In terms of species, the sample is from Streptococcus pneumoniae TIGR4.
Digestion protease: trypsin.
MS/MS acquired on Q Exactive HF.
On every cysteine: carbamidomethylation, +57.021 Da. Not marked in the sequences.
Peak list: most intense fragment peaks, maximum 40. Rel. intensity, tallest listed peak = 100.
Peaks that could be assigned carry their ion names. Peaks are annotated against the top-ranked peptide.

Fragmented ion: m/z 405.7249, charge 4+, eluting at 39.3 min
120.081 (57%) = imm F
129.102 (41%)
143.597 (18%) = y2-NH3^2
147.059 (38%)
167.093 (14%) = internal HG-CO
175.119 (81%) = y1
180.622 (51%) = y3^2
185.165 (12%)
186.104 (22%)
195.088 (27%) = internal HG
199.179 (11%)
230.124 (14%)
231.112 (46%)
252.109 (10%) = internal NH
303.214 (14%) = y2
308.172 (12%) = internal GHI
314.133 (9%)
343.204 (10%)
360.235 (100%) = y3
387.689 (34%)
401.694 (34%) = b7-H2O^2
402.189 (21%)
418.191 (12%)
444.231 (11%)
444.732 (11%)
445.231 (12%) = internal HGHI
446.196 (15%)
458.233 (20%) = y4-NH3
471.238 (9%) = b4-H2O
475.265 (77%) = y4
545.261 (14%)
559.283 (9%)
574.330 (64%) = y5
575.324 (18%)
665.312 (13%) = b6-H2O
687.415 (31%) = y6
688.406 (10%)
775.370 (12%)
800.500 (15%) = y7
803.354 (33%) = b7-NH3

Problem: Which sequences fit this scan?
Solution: QFVNHGHILVDGKR
Match probability: 99%
Could also be: none close

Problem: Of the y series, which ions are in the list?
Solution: y1, y2, y3, y4, y5, y6 and y7.

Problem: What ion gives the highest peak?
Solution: m/z 360.235 is labelled y3, which refers to the last 3 residues (GKR), charge 1+.

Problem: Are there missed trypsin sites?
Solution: 1, namely after K13.